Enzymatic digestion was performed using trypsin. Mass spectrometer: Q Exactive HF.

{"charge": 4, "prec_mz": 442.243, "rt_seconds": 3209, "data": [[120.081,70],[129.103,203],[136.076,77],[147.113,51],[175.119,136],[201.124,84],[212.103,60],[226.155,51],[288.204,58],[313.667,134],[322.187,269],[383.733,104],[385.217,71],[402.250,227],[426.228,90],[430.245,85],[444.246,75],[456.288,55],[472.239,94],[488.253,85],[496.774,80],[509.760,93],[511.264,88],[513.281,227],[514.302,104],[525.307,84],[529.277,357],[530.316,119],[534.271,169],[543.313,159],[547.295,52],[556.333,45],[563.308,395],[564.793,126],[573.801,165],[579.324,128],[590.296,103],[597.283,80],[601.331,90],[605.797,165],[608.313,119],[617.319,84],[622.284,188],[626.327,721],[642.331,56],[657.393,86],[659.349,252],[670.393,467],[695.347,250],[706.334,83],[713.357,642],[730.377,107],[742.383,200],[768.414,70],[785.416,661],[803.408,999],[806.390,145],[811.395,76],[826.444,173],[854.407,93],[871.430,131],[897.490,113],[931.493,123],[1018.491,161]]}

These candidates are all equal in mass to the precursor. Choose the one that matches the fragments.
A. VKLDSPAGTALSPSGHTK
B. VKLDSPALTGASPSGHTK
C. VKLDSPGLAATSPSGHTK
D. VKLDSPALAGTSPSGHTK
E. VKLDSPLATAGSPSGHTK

A fits best.

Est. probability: 99%
Fragment ions: [(129.103, "y1-18"), (147.113, "y1"), (313.667, "y6^2"), (385.217, "y3"), (426.228, "b9-18^2"), (444.246, "int KLDS"), (456.288, "b4"), (511.264, "y5-18"), (525.307, "b5-18"), (529.277, "y5"), (543.313, "b5"), (608.313, "y6-18"), (626.327, "y6"), (695.347, "y7-18"), (713.357, "y7"), (768.414, "b8"), (826.444, "y8"), (897.490, "y9")]